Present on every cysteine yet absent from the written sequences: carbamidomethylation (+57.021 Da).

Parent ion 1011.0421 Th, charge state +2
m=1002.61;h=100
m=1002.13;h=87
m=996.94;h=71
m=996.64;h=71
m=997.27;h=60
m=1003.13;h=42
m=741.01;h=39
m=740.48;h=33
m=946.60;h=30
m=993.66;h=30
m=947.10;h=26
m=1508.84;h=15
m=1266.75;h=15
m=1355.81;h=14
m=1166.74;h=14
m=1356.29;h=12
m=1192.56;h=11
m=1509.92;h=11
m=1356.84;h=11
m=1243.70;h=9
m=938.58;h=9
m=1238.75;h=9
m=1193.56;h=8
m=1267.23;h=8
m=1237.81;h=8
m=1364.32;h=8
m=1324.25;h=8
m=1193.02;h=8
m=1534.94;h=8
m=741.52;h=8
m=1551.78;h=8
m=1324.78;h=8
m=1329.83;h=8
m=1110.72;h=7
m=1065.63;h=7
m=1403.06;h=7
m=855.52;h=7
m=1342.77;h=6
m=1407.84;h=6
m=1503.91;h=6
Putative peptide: ENLRTGLATLSSLFSQQR
Certainty: 0.99
Other candidates: none in contention
Modifications: none | Matched intensity: 25% | Cleavages seen: 8 of 17 | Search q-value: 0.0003 | From protein: Stringent starvation protein A (BAE27_07705, A0A1E7YVZ5) | Location: 129-146 | Species: Acidithiobacillus caldus | Order taken from the database: N2-R4, G6-L7, L10-S12, L13-F14, S15-R18
Matched peaks:
- 1065.63: y9
- 1166.74: y10
- 1237.81: y11
- 1407.84: y13
- 1508.84: y14
- 946.60: y17++
- 855.52: b8
- 1243.70: b12
- 1503.91: b14
- 938.58: b9-H2O
- 1002.13: parent-H2O++
- 1509.92: y14 iso1

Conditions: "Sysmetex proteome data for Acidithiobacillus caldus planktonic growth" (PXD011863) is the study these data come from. The sample comes from Acidithiobacillus caldus. Conditions of this sample: material: planktonic cells. The protease used was trypsin. The mass spectrometer used for acquisition was LTQ Orbitrap Elite. Fragment tolerance: 0.5 m/z.